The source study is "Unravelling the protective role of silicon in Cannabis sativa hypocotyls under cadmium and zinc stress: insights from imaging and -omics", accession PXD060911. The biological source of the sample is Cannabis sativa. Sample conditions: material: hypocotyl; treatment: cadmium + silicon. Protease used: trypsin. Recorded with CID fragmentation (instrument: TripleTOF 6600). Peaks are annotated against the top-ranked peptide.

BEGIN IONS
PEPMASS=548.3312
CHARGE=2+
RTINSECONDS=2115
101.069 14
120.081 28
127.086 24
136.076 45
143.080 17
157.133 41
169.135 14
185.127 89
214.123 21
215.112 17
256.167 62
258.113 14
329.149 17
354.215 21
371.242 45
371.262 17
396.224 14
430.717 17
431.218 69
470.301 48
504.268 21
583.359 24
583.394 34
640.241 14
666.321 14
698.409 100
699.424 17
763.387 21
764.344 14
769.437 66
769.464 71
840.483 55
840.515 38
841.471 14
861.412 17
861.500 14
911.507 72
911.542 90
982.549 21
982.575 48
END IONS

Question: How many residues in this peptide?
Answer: Number of residues: 11.

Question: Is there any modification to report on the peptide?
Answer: No, nothing to report.

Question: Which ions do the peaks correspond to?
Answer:
| m/z | ion |
|---|---|
| 698.409 | y6 |
| 911.542 | y9 |
| 185.127 | b2 |
| 769.464 | y7 |
| 256.167 | b3 |
| 840.483 | y8 |
| 470.301 | y4 |
| 982.575 | y10 |
| 371.242 | y3 |
| 157.133 | a2 |
| 583.394 | y5 |
| 354.215 | y3-17 |
| 143.080 | int AA |
| 329.149 | int AAAD |

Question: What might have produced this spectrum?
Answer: LAAAADLVPVR - 0.99